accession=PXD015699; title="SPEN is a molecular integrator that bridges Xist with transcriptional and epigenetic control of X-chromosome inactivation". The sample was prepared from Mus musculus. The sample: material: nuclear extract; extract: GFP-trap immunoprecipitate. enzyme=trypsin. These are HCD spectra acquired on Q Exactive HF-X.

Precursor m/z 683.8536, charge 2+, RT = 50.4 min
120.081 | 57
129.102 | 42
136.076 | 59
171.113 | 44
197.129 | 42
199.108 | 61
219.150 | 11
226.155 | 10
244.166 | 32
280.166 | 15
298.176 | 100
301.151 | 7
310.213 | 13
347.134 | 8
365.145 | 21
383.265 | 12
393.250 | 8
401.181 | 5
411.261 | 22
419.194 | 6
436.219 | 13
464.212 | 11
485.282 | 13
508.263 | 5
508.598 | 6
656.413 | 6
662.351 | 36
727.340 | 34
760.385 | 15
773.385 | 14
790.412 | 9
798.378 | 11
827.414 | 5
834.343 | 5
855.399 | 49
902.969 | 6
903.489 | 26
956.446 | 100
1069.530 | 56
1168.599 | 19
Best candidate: YSNVIQPSSFPK
Certainty: probable
Close rivals: none close
Precursor error: -0.2 ppm; Matched intensity: 35%; Backbone bonds with an ion: 5 of 11; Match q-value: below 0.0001; Protein: Nucleoporin NUP42 (Nup42, Q8CIC2); Residues whose order the peaks leave open: Y1-N3, P7-F10, P11-K12
Peak assignments: 120.081 (imm. F) | 129.102 (y1-H2O) | 136.076 (imm. Y) | 226.155 (y2-H2O) | 244.166 (y2) | 301.151 (internal SNV) | 347.134 (b3-H2O) | 365.145 (b3) | 419.194 (internal PSSF) | 436.219 (a4) | 464.212 (b4) | 662.351 (y6) | 773.385 (y7-NH3) | 790.412 (y7) | 903.489 (y8)